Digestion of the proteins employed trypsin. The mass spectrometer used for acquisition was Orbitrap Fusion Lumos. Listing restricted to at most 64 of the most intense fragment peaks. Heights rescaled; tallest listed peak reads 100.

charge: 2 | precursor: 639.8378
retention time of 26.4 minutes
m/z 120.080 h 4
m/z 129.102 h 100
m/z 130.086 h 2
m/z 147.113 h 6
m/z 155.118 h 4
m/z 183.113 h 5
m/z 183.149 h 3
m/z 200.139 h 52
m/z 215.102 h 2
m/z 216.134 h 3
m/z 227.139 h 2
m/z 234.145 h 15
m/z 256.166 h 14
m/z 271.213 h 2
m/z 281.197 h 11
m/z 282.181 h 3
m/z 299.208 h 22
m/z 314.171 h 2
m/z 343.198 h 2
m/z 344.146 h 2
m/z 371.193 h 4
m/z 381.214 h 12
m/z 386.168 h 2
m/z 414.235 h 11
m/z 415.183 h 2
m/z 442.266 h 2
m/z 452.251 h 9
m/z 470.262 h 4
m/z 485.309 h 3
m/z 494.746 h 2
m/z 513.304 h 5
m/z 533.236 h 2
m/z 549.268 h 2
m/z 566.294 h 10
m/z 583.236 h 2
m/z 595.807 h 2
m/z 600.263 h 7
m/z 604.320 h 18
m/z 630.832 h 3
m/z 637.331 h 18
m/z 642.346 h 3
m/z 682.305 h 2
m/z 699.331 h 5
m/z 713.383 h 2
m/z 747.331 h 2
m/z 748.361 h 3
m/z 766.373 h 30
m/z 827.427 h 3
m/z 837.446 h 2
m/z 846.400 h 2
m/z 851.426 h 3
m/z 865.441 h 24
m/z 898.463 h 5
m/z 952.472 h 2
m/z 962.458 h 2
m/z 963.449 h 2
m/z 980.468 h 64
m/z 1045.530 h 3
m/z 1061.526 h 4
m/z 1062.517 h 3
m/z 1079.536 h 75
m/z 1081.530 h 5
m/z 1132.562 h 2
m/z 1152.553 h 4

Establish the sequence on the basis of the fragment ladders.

The precursor has m/z 639.8378 and charge 2+, which gives a neutral mass of 1277.661 Da.

From a start of water plus a proton (19.018), the y ions read from the C-terminal end:
y1 147.113: +128.095 = K
y2 234.145: +87.032 = S
y3 381.214: +147.069 = F
y4 452.251: +71.037 = A
y5 566.294: +114.043 = N
y6 637.331: +71.037 = A
y7 766.373: +129.042 = E
y8 865.441: +99.068 = V
y9 980.468: +115.027 = D
y10 1079.536: +99.068 = V
Last y ion to whole peptide (MH+): 199.13 = perhaps A + K (order unknown)

b ladder, read from the N-terminal end, beginning with a proton (1.007):
b2 200.139: +199.132 = perhaps A + K (order unknown)
b3 299.208: +99.069 = V
b4 414.235: +115.027 = D
b5 513.304: +99.069 = V
b6 642.346: +129.042 = E
b7 713.383: +71.037 = A
b8 827.427: +114.044 = N
b9 898.463: +71.036 = A
b10 1045.530: +147.067 = F
b11 1132.562: +87.032 = S
Difference between MH+ less water and the last b ion: 128.10 = K

From these steps alone: <199.132>VDVEANAFSK.

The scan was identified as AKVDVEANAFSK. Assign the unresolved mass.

AK accounts for the 199.132 gap (calc. 199.132).
Peptide mass: 1277.662 Da (calculated).

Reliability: 0.99
Peaks accounted for: 129.102 is y1-H2O; 1079.536 is y10; 980.468 is y9; 200.139 is b2; 766.373 is y7; 865.441 is y8; 299.208 is b3; 604.320 is y11 2+; 637.331 is y6; 234.145 is y2; 381.214 is y3; 414.235 is b4; 281.197 is b3-H2O; 566.294 is y5; 452.251 is y4; 147.113 is y1; 513.304 is b5; 898.463 is b9; 183.113 is b2-NH3; 120.080 is F immonium; 1061.526 is y10-H2O; 485.309 is a5; 827.427 is b8; 1062.517 is y10-NH3; 216.134 is y2-H2O; 1045.530 is b10; 282.181 is b3-NH3; 630.832 is prec-H2O 2+; 642.346 is b6; 748.361 is y7-H2O; 130.086 is y1-NH3; 271.213 is a3; 963.449 is y9-NH3; 595.807 is y11-NH3 2+; 962.458 is y9-H2O; 386.168 is internal-EANA; 215.102 is internal-VD; 314.171 is internal-VDV; 343.198 is internal-KVD; 415.183 is internal-DVEA; 442.266 is internal-KVDV; 344.146 is internal-DVE; 549.268 is y5-NH3; 713.383 is b7; 1132.562 is b11